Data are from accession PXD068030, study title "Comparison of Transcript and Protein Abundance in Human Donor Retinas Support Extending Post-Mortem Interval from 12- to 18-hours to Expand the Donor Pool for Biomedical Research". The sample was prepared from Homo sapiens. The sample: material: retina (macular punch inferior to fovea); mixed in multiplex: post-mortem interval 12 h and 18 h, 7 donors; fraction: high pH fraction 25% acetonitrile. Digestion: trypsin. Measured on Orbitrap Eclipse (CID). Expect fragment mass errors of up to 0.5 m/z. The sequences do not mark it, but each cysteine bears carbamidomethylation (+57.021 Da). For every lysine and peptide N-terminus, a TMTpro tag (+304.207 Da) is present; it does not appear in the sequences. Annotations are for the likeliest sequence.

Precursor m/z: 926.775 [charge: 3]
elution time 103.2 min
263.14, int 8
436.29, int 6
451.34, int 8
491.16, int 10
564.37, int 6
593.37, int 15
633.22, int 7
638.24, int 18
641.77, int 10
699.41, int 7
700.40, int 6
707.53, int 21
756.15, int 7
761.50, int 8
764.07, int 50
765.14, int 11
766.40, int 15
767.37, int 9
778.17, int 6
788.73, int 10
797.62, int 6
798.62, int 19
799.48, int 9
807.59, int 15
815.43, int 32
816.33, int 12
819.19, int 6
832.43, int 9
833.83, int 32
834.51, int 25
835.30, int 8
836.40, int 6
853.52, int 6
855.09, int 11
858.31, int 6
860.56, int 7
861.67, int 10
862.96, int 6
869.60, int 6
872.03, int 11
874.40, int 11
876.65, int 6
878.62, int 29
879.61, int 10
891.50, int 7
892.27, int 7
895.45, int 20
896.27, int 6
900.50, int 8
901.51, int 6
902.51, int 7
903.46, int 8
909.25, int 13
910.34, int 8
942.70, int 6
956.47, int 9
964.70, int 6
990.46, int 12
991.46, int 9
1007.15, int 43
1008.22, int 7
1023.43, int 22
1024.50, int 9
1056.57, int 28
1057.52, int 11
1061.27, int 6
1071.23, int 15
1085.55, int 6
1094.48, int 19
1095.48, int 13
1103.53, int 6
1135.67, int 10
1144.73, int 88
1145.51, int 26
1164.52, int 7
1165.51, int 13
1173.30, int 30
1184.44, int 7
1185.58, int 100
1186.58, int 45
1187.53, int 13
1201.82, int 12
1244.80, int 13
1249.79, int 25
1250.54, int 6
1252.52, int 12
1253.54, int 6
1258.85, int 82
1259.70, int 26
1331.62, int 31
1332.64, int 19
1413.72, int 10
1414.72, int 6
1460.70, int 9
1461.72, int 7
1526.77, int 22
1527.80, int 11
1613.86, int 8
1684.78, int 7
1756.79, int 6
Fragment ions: 263.14 y_2, 436.29 b_1, 491.16 y_5, 593.37 b_7++, 638.24 y_6, 700.40 b_3, 707.53 b_9++, 764.07 b_10++, 766.40 y_7, 767.37 y_7 isotope, 798.62 b_11-H2O++, 807.59 b_11++, 815.43 b_4, 816.33 b_4 isotope, 833.83 b_12-H2O++, 869.60 b_13-H2O++, 878.62 b_13++, 895.45 y_8, 896.27 y_8 isotope, 900.50 a_5, 942.70 b_14++, 1007.15 b_15++, 1023.43 y_9, 1024.50 y_9 isotope, 1056.57 b_6, 1057.52 b_6 isotope, 1071.23 b_16++, 1094.48 y_10, 1095.48 y_10 isotope, 1135.67 b_17-H2O++, 1144.73 b_17++, 1165.51 y_11, 1173.30 b_18++, 1185.58 b_7, 1186.58 b_7 isotope, 1201.82 b_19++, 1249.79 b_20-H2O++, 1252.52 y_12, 1253.54 y_12 isotope, 1258.85 b_20++, 1413.72 b_9, 1414.72 b_9 isotope, 1526.77 b_10, 1527.80 b_10 isotope, 1613.86 b_11, 1684.78 b_12
Peptide call: MYTDIQEPMLSAAQEQFGGNPF (0.99)
Chemical formula: C117[13C]7H185N27[15N]2O39S2
Matched intensity: 66%
Bond coverage: 17 of 21
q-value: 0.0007
Species: Homo sapiens
Residues whose order the peaks leave open: Y2-T3, I5-Q6, P8-M9, P21-F22